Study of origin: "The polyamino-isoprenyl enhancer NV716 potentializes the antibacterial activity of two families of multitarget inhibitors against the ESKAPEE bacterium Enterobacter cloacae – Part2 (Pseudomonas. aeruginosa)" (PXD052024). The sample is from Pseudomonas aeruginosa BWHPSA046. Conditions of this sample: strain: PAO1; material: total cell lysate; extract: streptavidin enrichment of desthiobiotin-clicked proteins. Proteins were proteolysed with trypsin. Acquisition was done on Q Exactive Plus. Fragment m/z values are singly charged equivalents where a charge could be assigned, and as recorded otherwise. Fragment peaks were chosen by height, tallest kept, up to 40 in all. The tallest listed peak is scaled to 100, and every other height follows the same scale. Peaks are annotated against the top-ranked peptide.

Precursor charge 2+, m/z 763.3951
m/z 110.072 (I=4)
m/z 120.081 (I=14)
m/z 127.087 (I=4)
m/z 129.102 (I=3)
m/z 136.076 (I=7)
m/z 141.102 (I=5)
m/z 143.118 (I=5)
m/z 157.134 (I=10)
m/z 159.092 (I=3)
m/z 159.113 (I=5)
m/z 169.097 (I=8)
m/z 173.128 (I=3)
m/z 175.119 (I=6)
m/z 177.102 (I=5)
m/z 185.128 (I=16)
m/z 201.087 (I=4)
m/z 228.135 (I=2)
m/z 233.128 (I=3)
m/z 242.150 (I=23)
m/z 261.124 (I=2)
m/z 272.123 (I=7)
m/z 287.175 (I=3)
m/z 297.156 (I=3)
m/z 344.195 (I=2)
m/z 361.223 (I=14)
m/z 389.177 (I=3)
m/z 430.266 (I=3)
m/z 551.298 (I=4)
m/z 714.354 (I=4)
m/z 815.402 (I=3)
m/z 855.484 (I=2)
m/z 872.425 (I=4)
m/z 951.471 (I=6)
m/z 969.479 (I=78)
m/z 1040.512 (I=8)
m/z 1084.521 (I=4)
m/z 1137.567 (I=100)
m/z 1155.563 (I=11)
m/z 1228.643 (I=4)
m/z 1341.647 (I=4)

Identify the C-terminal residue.
Arginine, written R.

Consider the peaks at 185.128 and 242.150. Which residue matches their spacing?
A difference of 57.022 is observed; it matches glycine (G), residue mass 57.021.

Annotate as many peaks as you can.
120.08,imm. F
136.08,imm. Y
141.10,int. PA-CO
157.13,a2+
169.10,int. PA
175.12,y1+
185.13,b2+
242.15,b3+
551.30,y5+
714.35,y6+
815.40,y7+
872.43,y8+
951.47,y9-H2O+
969.48,y9+
1040.51,y10+
1137.57,y11+
1341.65,y13+

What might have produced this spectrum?
1. ALGFPAPGTYAAYAR: 99%